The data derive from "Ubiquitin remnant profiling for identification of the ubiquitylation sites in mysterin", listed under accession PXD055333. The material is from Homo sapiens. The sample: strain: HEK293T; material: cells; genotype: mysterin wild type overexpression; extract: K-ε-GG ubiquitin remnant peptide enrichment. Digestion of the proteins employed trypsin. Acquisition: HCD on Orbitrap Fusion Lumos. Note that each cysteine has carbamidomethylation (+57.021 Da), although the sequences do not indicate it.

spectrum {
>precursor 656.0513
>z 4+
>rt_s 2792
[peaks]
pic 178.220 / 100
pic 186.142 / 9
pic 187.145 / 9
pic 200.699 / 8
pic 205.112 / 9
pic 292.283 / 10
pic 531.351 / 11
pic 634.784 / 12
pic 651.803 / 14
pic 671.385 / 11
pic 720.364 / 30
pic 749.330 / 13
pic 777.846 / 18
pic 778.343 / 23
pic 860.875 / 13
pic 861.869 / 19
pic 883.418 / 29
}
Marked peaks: y5 (720.364) | y6 +Y (883.418) | b12^2 (634.784) | b14^2 +TQ (749.330) | b15^2 +G (777.846) | b17-H2O^2 (860.875) | precursor-NH3^4 (651.803) | b15^2+i (778.343)
Possible sequences: {"HGESGSMAVFHQTQGPSYSESK[GG]R": "60%"}
Precursor neutral mass: 2620.176 Da